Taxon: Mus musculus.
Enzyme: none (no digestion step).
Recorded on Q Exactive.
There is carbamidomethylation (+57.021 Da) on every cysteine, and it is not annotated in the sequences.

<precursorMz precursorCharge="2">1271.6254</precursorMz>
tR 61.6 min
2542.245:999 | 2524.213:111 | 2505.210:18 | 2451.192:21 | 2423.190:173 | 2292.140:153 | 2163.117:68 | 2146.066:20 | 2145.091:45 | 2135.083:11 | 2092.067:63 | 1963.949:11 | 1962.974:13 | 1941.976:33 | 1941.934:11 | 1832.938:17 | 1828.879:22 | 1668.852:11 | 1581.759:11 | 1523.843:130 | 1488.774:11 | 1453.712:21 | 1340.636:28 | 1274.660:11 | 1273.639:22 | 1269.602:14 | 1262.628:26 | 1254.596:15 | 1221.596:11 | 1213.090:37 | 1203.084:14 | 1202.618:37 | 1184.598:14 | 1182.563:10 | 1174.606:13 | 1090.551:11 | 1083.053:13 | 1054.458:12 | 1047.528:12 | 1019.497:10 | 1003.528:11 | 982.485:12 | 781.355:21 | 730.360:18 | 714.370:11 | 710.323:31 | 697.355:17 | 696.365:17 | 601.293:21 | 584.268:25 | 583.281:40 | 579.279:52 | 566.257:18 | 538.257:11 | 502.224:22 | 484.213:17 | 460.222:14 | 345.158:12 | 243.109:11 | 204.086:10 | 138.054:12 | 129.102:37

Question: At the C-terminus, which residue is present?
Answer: Threonine, symbol T.

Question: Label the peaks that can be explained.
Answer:
ion	m/z
p	2542.245
b22	2423.190
b21	2292.140
b20	2163.117
b19	2092.067
y5	579.279
b20-H2O	2145.091
b6-H2O	583.281
b11	1202.618
y17	1941.976
y6	710.323
y12	1340.636
p-H2O++	1262.628
b6-NH3	584.268
b5	502.224
y16	1828.879
b12	1273.639
b6	601.293
y13	1453.712
y7	781.355
b20-NH3	2146.066
b7-NH3	697.355
b17	1832.938
b7-H2O	696.365
b5-H2O	484.213
b22-H2O++	1203.084
VICS internal	460.222
y11	1269.602
b11-H2O	1184.598
y9	1054.458
b18++	982.485
CLA internal	345.158
b7	714.370
b18	1963.949
QN internal	243.109
b14	1488.774
y15	1668.852
y10	1182.563

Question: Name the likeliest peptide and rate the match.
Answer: GTQNTVICSKLASKCLAMKAEMT (confidence 0.99)

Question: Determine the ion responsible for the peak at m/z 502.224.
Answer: The ion observed at m/z 502.224 is b5. It represents the first 5 residues (GTQNT), charge 1+.

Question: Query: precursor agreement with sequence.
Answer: Compared with the calculated m/z (1271.6284), the error amounts to -2.4 ppm.

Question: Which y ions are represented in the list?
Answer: y5, y6, y7, y9, y10, y11, y12, y13, y15, y16 and y17.